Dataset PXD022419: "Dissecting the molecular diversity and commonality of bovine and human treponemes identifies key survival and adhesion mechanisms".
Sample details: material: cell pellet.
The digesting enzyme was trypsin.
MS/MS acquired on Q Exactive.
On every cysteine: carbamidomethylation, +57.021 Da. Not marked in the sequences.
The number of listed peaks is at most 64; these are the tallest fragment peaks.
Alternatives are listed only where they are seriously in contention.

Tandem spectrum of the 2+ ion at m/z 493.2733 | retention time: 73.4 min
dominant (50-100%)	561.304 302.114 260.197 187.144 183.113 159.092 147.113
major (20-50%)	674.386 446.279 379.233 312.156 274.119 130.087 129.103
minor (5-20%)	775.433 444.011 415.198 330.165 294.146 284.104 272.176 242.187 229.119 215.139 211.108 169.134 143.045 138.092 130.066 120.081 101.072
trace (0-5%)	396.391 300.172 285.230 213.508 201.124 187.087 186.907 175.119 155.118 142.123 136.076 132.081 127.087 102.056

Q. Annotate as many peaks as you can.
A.
ion	m/z
y1	147.113
y2	260.197
y3	446.279
y4	561.304
y5	674.386
y6	775.433
b2	211.108
b3	312.156
y1-18	129.103
y1-17	130.087
y2-18	242.187
b3-18	294.146
a2	183.113
int. TI-28	187.144
int. VT	201.124
int. TI	215.139
int. ID	229.119
int. WL-28	272.176
int. DW-28	274.119
int. WL	300.172
int. DW	302.114
int. TID	330.165
int. IDW	415.198
immonium Q	101.072
immonium W	159.092

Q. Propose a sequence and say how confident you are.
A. (pyro)-QVTIDWLK [very strong]

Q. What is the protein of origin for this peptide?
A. 8-amino-7-ketopelargonate synthase (HMPREF9195_00876, A0AA87NRD8, Treponema medium), residues 256 to 263.